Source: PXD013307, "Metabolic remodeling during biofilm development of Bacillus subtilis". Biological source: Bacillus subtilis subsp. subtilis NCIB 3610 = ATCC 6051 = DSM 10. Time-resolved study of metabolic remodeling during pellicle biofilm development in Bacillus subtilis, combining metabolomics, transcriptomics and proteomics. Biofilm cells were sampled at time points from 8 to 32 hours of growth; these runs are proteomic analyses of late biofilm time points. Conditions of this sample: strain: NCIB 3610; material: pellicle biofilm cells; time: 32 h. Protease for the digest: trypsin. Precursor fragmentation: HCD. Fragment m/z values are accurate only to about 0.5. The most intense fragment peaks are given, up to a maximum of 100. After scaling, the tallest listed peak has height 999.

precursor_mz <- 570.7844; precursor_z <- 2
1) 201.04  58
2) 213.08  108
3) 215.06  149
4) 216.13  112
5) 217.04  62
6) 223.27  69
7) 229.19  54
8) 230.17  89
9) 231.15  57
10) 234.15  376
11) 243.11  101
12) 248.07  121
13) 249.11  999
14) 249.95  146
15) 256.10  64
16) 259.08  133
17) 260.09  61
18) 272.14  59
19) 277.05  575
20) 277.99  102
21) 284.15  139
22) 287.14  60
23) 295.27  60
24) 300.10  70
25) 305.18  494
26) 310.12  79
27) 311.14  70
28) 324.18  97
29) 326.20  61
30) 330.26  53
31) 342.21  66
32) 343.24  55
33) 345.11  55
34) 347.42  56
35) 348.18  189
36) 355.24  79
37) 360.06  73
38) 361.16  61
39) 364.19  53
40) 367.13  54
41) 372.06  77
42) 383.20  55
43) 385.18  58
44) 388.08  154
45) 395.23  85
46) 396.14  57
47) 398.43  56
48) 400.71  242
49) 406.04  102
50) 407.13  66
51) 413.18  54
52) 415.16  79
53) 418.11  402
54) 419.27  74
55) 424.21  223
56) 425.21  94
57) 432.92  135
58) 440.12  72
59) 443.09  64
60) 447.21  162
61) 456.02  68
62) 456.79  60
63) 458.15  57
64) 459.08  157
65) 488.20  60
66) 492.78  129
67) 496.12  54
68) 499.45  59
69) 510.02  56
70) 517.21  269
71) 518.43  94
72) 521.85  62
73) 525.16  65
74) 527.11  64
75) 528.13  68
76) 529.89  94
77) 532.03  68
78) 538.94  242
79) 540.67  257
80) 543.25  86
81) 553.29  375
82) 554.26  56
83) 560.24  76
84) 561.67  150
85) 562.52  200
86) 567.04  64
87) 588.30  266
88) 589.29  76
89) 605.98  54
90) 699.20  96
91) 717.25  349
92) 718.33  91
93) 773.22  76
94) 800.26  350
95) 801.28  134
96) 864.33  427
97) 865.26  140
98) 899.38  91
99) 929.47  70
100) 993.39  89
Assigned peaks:
234.15 → y(2) +SK
305.18 → y(3) +A
418.11 → y(4) +L
517.21 → y(5) +V
588.30 → y(6) +A
717.25 → y(7) +E
864.33 → y(8) +M[Oxidation]
432.92 → y(8)++
993.39 → y(9) +E
277.05 → b(2) +FE
424.21 → b(3) +M[Oxidation]
553.29 → b(4) +E
287.14 → y(3)-H2O
406.04 → b(3)-H2O
249.11 → a(2)
525.16 → a(4)
259.08 → b(2)-H2O or y(5)++
561.67 → prec-H2O++
419.27 → y(4) isotope
554.26 → b(4) isotope
589.29 → y(6) isotope
718.33 → y(7) isotope
865.26 → y(8) isotope
Interpretation: FEM[Oxidation]EAVLASK
Certainty: confident, 99%
Chemical formula: C50H81N11O17S; Bond coverage: 8 of 9; Protein: Putative peroxiredoxin YkuU (ykuU, O34564); Residues: 13-22; Protein's organism: Bacillus subtilis